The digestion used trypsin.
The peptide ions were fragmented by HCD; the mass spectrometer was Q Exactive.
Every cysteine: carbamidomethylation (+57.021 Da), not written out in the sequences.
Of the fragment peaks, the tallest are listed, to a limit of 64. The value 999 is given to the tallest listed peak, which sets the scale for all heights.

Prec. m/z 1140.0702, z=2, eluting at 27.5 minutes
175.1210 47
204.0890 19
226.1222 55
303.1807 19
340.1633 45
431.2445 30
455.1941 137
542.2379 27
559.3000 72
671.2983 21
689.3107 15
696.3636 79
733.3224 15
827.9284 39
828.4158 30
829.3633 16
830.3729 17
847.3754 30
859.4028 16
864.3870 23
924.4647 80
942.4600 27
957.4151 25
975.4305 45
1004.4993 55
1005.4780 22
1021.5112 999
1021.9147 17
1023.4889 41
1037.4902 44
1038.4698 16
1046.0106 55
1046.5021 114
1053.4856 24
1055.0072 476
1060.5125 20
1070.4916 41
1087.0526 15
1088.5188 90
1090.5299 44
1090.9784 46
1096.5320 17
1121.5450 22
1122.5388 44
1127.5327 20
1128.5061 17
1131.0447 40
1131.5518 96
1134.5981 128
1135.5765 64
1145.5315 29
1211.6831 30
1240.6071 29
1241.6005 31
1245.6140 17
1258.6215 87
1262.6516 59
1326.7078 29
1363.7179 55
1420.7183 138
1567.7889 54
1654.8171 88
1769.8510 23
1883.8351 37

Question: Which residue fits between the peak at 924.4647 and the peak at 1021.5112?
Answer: The gap equals 97.0465 and corresponds to proline (P), which has a residue mass of 97.0528.

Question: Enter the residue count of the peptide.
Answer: 20 residues long.

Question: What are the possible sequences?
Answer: VAPQNDSFGTQLPPMHQQQR (prob. 99%)

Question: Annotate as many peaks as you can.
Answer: 175.12 y1; 303.18 y2; 431.24 y3; 559.30 y4; 696.36 y5; 924.46 y7; 1021.51 y8; 1134.60 y9; 1262.65 y10; 1363.72 y11; 1420.72 y12; 1567.79 y13; 1654.82 y14; 827.93 y14^2; 1769.85 y15; 942.46 y16^2; 1055.01 y18^2; 1090.53 y19^2; 859.40 b8; 1145.53 b11; 1258.62 b12; 1004.50 y8-NH3; 1245.61 y10-NH3; 1046.01 y18-H2O^2; 1046.50 y18-NH3^2; 1127.53 b11-H2O; 1128.51 b11-NH3; 1240.61 b12-H2O; 1241.60 b12-NH3; 1131.04 precursor-H2O^2; 1131.55 precursor-NH3^2; 226.12 internal-PQ; 340.16 internal-PQN; 455.19 internal-PQND